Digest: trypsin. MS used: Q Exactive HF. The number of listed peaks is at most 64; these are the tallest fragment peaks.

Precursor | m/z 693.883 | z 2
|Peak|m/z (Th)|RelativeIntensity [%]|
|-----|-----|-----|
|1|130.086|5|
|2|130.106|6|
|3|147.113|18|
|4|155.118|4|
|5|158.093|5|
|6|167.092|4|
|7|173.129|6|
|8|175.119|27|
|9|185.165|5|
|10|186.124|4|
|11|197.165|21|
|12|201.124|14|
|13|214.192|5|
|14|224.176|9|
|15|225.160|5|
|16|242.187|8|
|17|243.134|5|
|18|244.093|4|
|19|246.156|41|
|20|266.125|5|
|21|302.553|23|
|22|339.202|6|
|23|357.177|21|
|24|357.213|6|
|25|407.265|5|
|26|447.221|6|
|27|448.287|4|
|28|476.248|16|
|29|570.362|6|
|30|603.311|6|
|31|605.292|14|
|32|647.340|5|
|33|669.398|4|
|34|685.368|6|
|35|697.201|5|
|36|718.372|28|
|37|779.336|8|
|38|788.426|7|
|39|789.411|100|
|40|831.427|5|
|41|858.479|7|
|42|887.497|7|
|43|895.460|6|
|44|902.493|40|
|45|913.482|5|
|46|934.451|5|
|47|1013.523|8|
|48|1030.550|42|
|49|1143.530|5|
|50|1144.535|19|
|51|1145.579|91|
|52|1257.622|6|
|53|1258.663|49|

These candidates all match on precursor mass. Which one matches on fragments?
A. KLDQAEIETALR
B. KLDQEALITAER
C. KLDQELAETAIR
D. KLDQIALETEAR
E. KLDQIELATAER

It's D: KLDQIALETEAR. Number of matched b and y ions: 7 for A, 8 for B, 7 for C, 13 for D and 9 for E.

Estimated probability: 99%
Ions assigned: y(7) (789.411) | y(10) (1145.579) | y(11) (1258.663) | y(9) (1030.550) | y(2) (246.156) | y(8) (902.493) | y(6) (718.372) | y(1) (175.119) | int(LDQ) (357.177) | y(4) (476.248) | y(5) (605.292) | b(2)-18 (224.176) | y(9)-17 (1013.523) | b(2) (242.187) | parent-17^2 (685.368) | b(3)-18 (339.202) | b(3) (357.213) | y(1)-17 (158.093) | b(2)-17 (225.160) | a(2) (214.192) | int(LE) (243.134) | b(6) (669.398) | int(DQ) (244.093)